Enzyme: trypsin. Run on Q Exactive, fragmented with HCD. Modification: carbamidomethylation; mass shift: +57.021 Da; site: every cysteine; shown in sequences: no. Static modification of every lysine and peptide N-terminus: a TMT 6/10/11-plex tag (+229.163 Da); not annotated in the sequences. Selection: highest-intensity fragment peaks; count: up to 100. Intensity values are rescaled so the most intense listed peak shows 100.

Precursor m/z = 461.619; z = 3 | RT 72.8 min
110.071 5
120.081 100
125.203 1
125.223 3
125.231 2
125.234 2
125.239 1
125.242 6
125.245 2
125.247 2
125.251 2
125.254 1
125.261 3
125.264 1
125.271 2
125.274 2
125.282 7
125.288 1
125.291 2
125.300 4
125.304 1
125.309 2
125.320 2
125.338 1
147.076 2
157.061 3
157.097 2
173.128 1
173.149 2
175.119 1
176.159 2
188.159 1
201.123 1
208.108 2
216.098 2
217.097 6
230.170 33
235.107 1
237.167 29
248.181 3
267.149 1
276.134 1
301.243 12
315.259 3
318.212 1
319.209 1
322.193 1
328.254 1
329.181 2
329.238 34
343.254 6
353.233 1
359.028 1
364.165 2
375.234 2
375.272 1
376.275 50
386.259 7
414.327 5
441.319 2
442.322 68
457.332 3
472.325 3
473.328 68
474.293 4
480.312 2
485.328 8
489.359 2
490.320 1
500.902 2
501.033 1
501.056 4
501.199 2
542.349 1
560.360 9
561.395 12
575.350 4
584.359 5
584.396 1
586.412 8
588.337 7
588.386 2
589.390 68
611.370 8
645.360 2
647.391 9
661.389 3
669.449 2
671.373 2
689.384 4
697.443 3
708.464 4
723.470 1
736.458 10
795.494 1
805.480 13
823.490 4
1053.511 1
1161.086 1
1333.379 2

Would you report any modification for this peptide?
No, none.

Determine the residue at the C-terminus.
Lysine, symbol K.

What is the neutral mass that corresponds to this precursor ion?
Take the m/z, subtract 1.00728, multiply what remains by 3, and you get 1381.835 Da.

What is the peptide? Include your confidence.
VLFFSSPK
Certainty: 0.99
Next best: none

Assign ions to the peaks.
immonium F = 120.081; internal FS-H2O = 217.097; intact tag = 230.170; internal FS = 235.107; y2²⁺ = 237.167; a1 = 301.243; b1 = 329.238; y1 = 376.275; a2 = 414.327; b2 = 442.322; y2 = 473.328; y3-H2O = 542.349; y3 = 560.360; a3 = 561.395; b3 = 589.390; y4 = 647.391; a4 = 708.464; b4 = 736.458; a5 = 795.494; b5-H2O = 805.480; b5 = 823.490
Looks chimeric with: VGVVSQLLVHPLK (4+, m/z 462.55): b2 = 386.259; b3 = 485.328; y2 = 489.359; b4 = 584.396; y3 = 586.412; y4 = 723.470